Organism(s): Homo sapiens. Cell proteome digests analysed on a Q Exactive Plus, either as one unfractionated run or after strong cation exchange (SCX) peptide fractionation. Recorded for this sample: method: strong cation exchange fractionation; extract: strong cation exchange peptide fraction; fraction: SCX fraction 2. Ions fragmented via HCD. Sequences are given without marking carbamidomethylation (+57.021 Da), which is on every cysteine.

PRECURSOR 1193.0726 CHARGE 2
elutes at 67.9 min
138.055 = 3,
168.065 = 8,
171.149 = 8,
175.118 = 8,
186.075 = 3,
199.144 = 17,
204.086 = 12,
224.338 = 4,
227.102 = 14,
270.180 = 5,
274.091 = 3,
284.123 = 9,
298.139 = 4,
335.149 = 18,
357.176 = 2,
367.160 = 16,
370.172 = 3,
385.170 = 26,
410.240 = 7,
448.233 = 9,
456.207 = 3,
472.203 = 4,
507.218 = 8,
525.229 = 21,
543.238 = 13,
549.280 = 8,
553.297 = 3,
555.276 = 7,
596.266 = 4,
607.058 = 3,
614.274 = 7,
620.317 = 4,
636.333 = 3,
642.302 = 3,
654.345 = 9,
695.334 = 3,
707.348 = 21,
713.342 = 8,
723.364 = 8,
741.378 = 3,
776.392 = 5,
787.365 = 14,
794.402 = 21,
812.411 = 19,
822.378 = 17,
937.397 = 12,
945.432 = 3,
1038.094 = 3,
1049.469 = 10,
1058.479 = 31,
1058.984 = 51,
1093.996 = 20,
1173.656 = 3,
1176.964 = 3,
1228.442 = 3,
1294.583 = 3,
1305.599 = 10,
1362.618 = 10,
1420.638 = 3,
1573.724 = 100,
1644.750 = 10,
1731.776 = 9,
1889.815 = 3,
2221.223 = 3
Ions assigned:
y16 1573.724
y22++ iso1 1058.984
y22++ 1058.479
internal PEGT 385.170
b9-H2O 794.402
y6 707.348
y23++ 1093.996
b9 812.411
y2 335.149
y7 822.378
b2 199.144
internal PE 227.102
y16++ 787.365
internal PEGTSA 543.238
y8 937.397
y12 1305.599
y22-H2O++ 1049.469
y13 1362.618
y17 1644.750
y3 448.233
y18 1731.776
internal PEG 284.123
b7 654.345
y1 175.118
a2 171.149
y4 549.280
b8-H2O 723.364
b3 270.180
internal PEGTS 472.203
y5 620.317
internal APE 298.139
b8 741.378
y20++ 945.432
b6 553.297
b7-H2O 636.333
internal TSAP 357.176
Proposed peptide: VVAPEGTSAPGGGPGTLDDSATICR (confidence 0.99)
Formula: C98H161N29O38S
Monoisotopic mass: 2384.1278 Da
Mass error: +1.2 ppm
Explained intensity: 78%
Bonds covered: 17 of 24
Taxon: Homo sapiens